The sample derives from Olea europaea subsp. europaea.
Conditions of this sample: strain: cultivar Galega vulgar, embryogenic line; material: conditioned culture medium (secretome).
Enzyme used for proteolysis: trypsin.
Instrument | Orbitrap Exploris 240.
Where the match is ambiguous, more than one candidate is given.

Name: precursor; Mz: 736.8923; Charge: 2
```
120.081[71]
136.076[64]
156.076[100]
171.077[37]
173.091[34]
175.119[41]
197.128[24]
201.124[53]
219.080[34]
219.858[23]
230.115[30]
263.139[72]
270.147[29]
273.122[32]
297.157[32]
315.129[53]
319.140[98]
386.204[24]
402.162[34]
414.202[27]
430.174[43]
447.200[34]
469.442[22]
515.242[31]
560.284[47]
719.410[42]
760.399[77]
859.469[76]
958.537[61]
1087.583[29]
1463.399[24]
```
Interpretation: LSNAEVVSLLQYH
Confidence: 0.99
Could also be: -
Molecular formula: C66H105N17O21
Theoretical neutral mass: 1471.7671 Da
Mass error: +2.0 ppm
Backbone bonds with an ion: 9 of 12
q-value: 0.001
Observed mass: 1471.770 Da
Order not fixed by the main ion series: L1-S2, N3-A4, S8-L9
Peak identities:
```
120.081[71] <n/a>
136.076[64] <immonium Y>
156.076[100] <y1>
171.077[37] <n/a>
173.091[34] <n/a>
175.119[41] <n/a>
197.128[24] <n/a>
201.124[53] <b2>
219.080[34] <n/a>
219.858[23] <n/a>
230.115[30] <n/a>
263.139[72] <n/a>
270.147[29] <n/a>
273.122[32] <n/a>
297.157[32] <b3-H2O>
315.129[53] <NAE internal>
319.140[98] <y2>
386.204[24] <b4>
402.162[34] <SNAE internal>
414.202[27] <NAEV internal>
430.174[43] <y3-NH3>
447.200[34] <y3>
469.442[22] <n/a>
515.242[31] <b5>
560.284[47] <y4>
719.410[42] <n/a>
760.399[77] <y6>
859.469[76] <y7>
958.537[61] <y8>
1087.583[29] <y9>
1463.399[24] <n/a>
```